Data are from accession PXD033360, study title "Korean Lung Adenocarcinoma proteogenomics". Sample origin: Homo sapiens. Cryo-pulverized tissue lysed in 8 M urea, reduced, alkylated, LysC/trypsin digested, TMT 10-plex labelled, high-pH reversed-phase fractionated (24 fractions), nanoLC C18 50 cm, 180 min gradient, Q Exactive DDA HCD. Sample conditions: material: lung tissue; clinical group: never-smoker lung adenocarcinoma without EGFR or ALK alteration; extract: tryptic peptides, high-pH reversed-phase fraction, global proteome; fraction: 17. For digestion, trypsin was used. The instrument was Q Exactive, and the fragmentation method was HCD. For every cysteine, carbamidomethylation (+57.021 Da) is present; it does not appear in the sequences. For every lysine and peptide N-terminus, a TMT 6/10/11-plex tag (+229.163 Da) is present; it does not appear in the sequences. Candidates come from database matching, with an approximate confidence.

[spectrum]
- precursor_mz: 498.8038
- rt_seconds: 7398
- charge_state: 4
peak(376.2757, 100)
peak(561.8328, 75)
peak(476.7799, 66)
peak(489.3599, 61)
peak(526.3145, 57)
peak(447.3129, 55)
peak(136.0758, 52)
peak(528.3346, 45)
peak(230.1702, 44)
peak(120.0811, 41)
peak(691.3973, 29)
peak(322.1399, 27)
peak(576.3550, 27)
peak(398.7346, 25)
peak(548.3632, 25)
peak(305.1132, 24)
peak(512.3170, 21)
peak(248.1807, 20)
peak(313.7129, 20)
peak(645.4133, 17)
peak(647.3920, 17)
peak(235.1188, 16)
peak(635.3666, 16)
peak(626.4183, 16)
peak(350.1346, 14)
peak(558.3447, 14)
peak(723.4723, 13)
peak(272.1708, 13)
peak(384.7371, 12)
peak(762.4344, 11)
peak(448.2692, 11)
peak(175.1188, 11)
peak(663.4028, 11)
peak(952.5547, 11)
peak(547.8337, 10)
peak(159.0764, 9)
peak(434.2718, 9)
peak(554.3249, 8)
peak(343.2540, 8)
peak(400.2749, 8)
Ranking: {"RANPQVGVAFPHIK": 0.99}
Chemical formula: C86[13C]8H152N24[15N]2O21; Monoisotopic mass: 1991.1834 Da; Matched intensity: 56%; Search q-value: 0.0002; Source protein: X-ray repair cross-complementing protein 5 (XRCC5, P13010); Location: 400-413; Stretches of unproven order: R1-Q5
Ion assignments:
ion	m/z
y1+	376.2757
b9++	561.8328
b7++	476.7799
y2+	489.3599
b8++	526.3145
tag ion	230.1702
imm. F	120.0811
b5++	398.7346
y7-NH3++	512.3170
y3++	313.7129
internal-PH	235.1188
b10++	635.3666
y3+	626.4183
y4+	723.4723
b6++	448.2692
b7+	952.5547
b3-NH3+	554.3249